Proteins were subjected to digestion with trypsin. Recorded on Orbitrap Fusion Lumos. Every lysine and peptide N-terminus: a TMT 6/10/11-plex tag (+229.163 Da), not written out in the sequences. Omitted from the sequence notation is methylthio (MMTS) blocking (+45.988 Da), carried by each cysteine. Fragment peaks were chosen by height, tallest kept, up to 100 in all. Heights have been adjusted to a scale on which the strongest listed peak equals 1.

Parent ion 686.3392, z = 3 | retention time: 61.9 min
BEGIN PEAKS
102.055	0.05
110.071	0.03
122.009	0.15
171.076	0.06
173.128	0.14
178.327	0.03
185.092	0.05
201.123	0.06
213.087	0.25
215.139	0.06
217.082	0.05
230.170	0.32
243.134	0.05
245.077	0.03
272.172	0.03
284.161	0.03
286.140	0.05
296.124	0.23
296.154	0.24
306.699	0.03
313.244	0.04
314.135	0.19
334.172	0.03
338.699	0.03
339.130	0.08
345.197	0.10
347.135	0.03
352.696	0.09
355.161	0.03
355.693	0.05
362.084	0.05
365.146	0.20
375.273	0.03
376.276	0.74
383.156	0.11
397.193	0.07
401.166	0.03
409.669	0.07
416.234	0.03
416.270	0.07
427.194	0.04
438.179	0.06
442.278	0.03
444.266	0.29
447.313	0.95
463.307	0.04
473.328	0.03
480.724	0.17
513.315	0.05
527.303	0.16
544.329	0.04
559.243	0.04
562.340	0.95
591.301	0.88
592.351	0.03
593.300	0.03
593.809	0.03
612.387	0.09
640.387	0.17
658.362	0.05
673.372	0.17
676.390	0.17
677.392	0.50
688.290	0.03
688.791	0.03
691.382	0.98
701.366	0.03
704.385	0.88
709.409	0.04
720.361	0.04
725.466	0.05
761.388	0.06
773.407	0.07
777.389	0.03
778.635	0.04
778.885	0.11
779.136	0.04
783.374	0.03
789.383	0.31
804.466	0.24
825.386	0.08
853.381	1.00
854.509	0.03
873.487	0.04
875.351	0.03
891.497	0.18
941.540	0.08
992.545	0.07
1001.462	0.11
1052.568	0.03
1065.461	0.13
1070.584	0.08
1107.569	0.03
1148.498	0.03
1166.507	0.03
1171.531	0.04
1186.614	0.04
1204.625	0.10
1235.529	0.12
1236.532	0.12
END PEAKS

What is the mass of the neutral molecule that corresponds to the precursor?
(m/z − 1.00728) × 3 = 2055.996 Da.

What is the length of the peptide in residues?
Length: 14 residues.

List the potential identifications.
DVM[Oxidation]ICPDTSLEDAK 99%

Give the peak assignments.
102.055,imm. E
173.128,internal SL-CO
185.092,internal PD-CO
201.123,internal SL
213.087,internal PD
215.139,internal LE-CO
217.082,internal DT
230.170,intact tag
243.134,internal LE
245.077,internal ED
296.124,internal PDT-H2O
314.135,internal PDT
345.197,b1
362.084,internal CPD
376.276,y1
401.166,internal PDTS
416.270,a2
444.266,b2
447.313,y2
527.303,b3-CH4SO
544.329,y3-H2O
562.340,y3
591.301,b3
593.809,y9-H2O++
640.387,b4-CH4SO
673.372,y4-H2O
676.390,a4
691.382,y4
704.385,b4
789.383,b5-CH4SO
804.466,y5
825.386,a5
853.381,b5
873.487,y6-H2O
891.497,y6
992.545,y7
1001.462,b7-CH4SO
1065.461,b7
1107.569,y8
1148.498,b8-H2O
1166.507,b8
1186.614,y9-H2O
1204.625,y9
1235.529,b9-H2O
1236.532,b9-H2O isotope

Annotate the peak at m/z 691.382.
It is y4 at m/z 691.382: the last 4 residues (EDAK), charge 1+.

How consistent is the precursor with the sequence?
By calculation the m/z is 686.3384, which means an error of +1.2 ppm.